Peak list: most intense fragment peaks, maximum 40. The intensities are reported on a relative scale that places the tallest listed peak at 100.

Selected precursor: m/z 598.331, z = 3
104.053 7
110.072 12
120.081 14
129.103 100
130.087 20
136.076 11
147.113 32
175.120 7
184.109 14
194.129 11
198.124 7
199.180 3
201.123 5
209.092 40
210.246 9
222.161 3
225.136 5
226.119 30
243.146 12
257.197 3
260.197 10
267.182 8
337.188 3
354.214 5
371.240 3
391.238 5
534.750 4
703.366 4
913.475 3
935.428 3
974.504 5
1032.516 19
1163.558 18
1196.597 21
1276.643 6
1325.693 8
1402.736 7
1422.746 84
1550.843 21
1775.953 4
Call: NKKPPYRFEIEMLK (prob. 0.90)
PTMs: none
Share of listed intensity explained: 64%
Backbone bonds with an ion: 6 of 13
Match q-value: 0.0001
Residues the ladder does not order: N1-K2, P5-E11
Matched peaks: {"147.113": "y1 +K", "260.197": "y2 +L", "391.238": "y3 +M", "1325.693": "y10", "1422.746": "y11 +P", "1550.843": "y12 +K", "243.146": "b2 +NK", "371.240": "b3 +K", "129.103": "y1-H2O", "130.087": "y1-NH3", "703.366": "y11-NH3²⁺", "225.136": "b2-H2O", "226.119": "b2-NH3", "354.214": "b3-NH3", "257.197": "int(KK)", "104.053": "immonium M", "120.081": "immonium F", "136.076": "immonium Y"}

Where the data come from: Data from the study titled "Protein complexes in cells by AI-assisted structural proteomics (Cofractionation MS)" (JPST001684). The material is from Bacillus subtilis subsp. subtilis str. 168. Sample conditions: strain: 168. Digestion: trypsin. The data come from Q Exactive.